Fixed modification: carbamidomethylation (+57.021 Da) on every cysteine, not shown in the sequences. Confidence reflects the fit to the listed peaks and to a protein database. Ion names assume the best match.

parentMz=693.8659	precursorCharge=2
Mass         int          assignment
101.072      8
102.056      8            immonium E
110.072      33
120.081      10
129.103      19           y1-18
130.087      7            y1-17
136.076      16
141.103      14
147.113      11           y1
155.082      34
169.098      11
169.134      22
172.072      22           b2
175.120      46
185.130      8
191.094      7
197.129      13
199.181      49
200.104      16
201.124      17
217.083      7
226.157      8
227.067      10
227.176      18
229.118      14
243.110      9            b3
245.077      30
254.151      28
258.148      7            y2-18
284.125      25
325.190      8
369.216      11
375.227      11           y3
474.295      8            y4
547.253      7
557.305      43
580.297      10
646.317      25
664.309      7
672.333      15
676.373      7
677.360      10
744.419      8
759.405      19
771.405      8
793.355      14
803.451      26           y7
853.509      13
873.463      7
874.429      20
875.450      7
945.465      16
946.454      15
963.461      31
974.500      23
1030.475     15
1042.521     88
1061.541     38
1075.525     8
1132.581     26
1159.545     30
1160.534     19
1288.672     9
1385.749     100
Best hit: GNAGGNISELVVEK
Confidence: 90%
PTMs: none
Mass error: +1.6 ppm
Intensity explained: 10%
Cleavages seen: 6 of 13
Protein: Tricorn protease homolog (SRIMR7_24265, A0ABY3Z4S8)
Protein positions: 949-962
Organism: Streptomyces rimosus
Precursor neutral mass: 1385.717 Da
Order taken from the database: G1-N2, G4-I7, S8-L10, V12-E13

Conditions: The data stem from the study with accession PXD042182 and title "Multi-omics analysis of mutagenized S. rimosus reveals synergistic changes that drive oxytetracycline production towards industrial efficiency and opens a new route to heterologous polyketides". The sample derives from Streptomyces rimosus subsp. rimosus. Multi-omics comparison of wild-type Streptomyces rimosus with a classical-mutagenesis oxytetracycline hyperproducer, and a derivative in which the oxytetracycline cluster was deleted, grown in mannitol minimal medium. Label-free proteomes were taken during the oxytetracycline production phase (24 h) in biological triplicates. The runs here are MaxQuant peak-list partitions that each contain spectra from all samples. Conditions of this sample: material: cells. Protease for the digest: trypsin. Run on Q Exactive HF. Processing: isotope clusters collapsed and converted to charge 1; other peaks left as measured.